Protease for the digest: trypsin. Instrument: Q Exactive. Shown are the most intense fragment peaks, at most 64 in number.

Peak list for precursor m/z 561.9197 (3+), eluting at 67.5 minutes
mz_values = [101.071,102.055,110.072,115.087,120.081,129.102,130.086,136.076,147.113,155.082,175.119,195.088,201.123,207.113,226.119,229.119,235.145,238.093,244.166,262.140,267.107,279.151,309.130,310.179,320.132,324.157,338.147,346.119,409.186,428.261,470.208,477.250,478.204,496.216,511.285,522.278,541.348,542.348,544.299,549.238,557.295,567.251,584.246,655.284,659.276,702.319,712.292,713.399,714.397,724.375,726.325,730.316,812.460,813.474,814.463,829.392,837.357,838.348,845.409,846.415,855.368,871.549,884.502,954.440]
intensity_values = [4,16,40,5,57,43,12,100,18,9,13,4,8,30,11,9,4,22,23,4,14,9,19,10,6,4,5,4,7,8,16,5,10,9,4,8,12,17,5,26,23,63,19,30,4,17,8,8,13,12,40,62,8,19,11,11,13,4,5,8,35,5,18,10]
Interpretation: HEAASAYVEAANC(+57.02)YK
Estimated confidence: 0.99
Other possibilities: n/a
Modified residues: carbamidomethylation on C13
Chemical formula: C72H106N20O25S
Theoretical neutral mass: 1682.7359 Da
Precursor error: +0.8 ppm
Explained intensity: 62%
Backbone bonds with an ion: 13 of 14
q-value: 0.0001
Neutral mass: 1682.737 Da
Residues whose order the peaks leave open: H1-E2
Fragment annotation: {"Imm-E": 102.06, "Imm-H": 110.07, "y(1)-H2O": 129.10, "y(1)-NH3": 130.09, "Imm-Y": 136.08, "y(1)": 147.11, "internal VE-CO": 201.12, "internal VE": 229.12, "b(2)": 267.11, "y(2)": 310.18, "b(3)-H2O": 320.13, "b(3)": 338.15, "internal ANC(+57.02)": 346.12, "b(4)": 409.19, "y(3)": 470.21, "b(5)-H2O": 478.20, "b(5)": 496.22, "b(6)-H2O": 549.24, "b(6)": 567.25, "y(4)": 584.25, "y(5)": 655.28, "a(7)": 702.32, "b(7)-H2O": 712.29, "y(6)": 726.33, "b(7)": 730.32, "b(8)": 829.39, "y(7)-H2O": 837.36, "y(7)-NH3": 838.35, "y(7)": 855.37, "y(8)": 954.44}